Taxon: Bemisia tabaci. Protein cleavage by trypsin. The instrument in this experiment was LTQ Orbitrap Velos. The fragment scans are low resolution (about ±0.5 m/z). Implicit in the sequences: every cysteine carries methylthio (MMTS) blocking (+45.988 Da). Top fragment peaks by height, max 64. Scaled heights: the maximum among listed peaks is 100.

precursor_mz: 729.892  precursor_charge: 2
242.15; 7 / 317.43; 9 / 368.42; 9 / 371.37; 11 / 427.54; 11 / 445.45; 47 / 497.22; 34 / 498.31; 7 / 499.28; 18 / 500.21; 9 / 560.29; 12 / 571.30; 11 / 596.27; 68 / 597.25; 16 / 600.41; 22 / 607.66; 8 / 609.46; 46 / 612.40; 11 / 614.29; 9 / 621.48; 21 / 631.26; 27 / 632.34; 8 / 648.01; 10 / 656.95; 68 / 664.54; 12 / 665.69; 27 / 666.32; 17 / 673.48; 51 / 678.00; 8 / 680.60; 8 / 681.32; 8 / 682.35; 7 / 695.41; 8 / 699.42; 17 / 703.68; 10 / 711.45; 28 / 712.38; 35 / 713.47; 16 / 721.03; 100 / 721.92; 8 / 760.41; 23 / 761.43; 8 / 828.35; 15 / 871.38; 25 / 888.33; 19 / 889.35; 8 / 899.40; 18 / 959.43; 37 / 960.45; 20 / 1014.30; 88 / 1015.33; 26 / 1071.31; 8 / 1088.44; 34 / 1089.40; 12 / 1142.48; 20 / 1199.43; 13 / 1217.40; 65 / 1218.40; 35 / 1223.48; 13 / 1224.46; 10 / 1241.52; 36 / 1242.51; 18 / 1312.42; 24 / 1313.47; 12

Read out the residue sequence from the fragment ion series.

The 2+ precursor at m/z 729.892 corresponds to a neutral mass of 1457.769 Da.

y series, read from the C-terminus, beginning at water plus a proton (19.018):
y? 560.29: +541.27 = a stretch of undetermined residues
y? 631.26: +70.97 = A
y? 760.41: +129.15 = E
y? 888.33: +127.92 = K/Q
y? 959.43: +71.10 = A
y? 1088.44: +129.01 = E
y? 1217.40: +128.96 = E
Going from the last y ion to the whole peptide (MH+): 241.38 = possibly K/Q + L/I (order not shown)

In the b series, reading runs from the N-terminus and begins at a proton (1.007):
b2 242.15: +241.14 = possibly K/Q + L/I (order not shown)
b4 500.21: +258.06 = perhaps E + E
b5 571.30: +71.09 = A
b7 828.35: +257.05 = possibly A + W, or E + K/Q, or R + T (order not shown)
b8 899.40: +71.05 = A
b9 1014.30: +114.90 = D
b10 1142.48: +128.18 = K/Q
b11 1241.52: +99.04 = V
b12 1312.42: +70.90 = A
How far from the last b ion to MH+ minus water? 128.35 = K/Q

Sequence with mass gaps: [241.14 Da]EEA(K/Q)EAD(K/Q)VA(K/Q).

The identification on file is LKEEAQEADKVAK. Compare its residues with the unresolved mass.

241.14 = LK (calculated 241.179)
The peptide's calculated mass is 1457.773 Da.

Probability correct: 0.99
Peaks accounted for:
721.03  parent-H2O^2
1014.30  b9
656.95  b12^2
1217.40  y11
673.48  y12^2
609.46  y11^2
959.43  y9
1241.52  b11
1218.40  y11 iso1
1088.44  y10
631.26  y6
1015.33  b9 iso1
871.38  y8-NH3 or a8
1312.42  b12
760.41  y7
1142.48  b10
960.45  y9 iso1
888.33  y8
1242.51  b11 iso1
899.40  b8
828.35  b7
1223.48  b11-H2O
1313.47  b12 iso1
560.29  y5
1089.40  y10 iso1
571.30  b5
500.21  b4
614.29  y6-NH3
761.43  y7 iso1
632.34  y6 iso1
681.32  b6-H2O
889.35  y8 iso1
242.15  b2